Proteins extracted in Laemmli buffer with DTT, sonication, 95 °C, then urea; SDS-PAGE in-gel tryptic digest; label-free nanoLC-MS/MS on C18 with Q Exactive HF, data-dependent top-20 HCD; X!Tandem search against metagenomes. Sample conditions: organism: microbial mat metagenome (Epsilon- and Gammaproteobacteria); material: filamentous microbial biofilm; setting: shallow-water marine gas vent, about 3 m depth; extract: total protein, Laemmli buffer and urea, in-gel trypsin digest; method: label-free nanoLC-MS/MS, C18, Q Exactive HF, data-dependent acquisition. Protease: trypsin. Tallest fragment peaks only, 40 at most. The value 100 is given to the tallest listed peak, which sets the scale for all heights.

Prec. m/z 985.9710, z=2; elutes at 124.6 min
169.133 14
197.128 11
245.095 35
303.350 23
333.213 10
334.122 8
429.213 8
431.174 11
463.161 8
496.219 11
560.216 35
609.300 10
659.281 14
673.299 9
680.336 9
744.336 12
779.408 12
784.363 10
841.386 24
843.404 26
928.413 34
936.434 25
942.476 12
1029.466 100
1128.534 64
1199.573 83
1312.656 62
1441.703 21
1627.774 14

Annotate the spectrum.
y3 at 333.21, y6 at 784.36, y7 at 841.39, y8 at 928.41, y9 at 1029.47, y10 at 1128.53, y11 at 1199.57, y12 at 1312.66, y13 at 1441.70, y14 at 1627.77, y16 2+ at 936.43, b2 at 197.13, b5 at 659.28, b7 at 843.40, b8 at 942.48, b7-CH4SO at 779.41, a2 at 169.13, internal PM(ox) at 245.10, internal M(ox)W at 334.12, internal WEL at 429.21, internal PM(ox)W at 431.17, internal M(ox)WE at 463.16, internal PM(ox)WE at 560.22, internal PM(ox)WEL at 673.30, internal PM(ox)WELA at 744.34

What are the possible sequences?
VPM(ox)WELAVTSGC(cam)QYSVK, probability 0.99

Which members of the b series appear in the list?
b2, b5, b7 and b8.